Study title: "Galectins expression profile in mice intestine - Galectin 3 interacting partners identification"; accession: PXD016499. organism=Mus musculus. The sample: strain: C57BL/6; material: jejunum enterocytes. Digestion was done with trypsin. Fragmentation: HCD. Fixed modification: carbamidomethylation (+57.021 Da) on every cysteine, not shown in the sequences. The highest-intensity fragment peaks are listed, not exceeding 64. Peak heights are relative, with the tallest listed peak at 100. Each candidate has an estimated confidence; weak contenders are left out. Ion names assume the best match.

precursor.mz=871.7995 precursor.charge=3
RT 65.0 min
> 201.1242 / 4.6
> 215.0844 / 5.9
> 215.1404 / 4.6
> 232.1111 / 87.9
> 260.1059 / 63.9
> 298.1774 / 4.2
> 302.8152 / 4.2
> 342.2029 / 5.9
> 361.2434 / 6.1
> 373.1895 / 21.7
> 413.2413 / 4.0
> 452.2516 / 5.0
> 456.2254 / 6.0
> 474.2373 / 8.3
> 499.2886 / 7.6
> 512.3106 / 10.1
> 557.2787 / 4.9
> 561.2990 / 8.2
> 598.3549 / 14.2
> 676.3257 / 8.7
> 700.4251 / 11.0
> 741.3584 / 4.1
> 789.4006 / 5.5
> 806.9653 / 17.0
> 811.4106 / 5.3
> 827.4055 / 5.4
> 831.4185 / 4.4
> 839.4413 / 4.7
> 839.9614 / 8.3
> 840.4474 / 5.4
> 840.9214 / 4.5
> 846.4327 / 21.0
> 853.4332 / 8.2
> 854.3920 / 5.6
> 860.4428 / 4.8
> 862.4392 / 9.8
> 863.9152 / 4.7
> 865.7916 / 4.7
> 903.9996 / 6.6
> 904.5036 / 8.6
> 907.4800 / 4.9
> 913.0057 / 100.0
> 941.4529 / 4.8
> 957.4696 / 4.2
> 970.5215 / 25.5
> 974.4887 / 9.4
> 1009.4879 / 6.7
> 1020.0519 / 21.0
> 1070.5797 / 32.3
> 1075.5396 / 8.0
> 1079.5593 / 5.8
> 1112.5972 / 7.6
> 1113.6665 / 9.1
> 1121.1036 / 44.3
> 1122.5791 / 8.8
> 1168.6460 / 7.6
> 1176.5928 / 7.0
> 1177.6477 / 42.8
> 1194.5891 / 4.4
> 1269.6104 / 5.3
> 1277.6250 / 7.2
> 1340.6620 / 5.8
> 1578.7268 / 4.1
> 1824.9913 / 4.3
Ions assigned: {"361.2434": "y3 +TLK", "700.4251": "y6 +PLE", "1113.6665": "y9 +RKE", "806.9653": "y14++", "1824.9913": "y16 +PD", "913.0057": "y16++", "970.5215": "y17++ +D", "1020.0519": "y18++ +V", "1070.5797": "y19++ +T", "1121.1036": "y20++ +T", "1177.6477": "y21++ +L", "260.1059": "b2 +CV", "373.1895": "b3 +L", "474.2373": "b4 +T", "957.4696": "b17++", "342.2029": "y6-NH3++", "903.9996": "y16-H2O++", "904.5036": "y16-NH3++", "1112.5972": "y20-NH3++", "1168.6460": "y21-H2O++", "456.2254": "b4-H2O", "557.2787": "b5-H2O", "232.1111": "a2", "865.7916": "precursor-H2O+++", "201.1242": "internal TV", "215.1404": "internal LT"}
Suggested sequence: CVLTTVDPDTGIIDRKEPLETLK (90%)
PTMs: only the fixed ones
Monoisotopic mass: 2612.3731 Da
Backbone bonds with an ion: 10 of 22
Precursor neutral mass: 2612.377 Da
Order taken from the database: C1-V2, P8-D9, T10-D14, R15-E17, P18-E20, T21-K23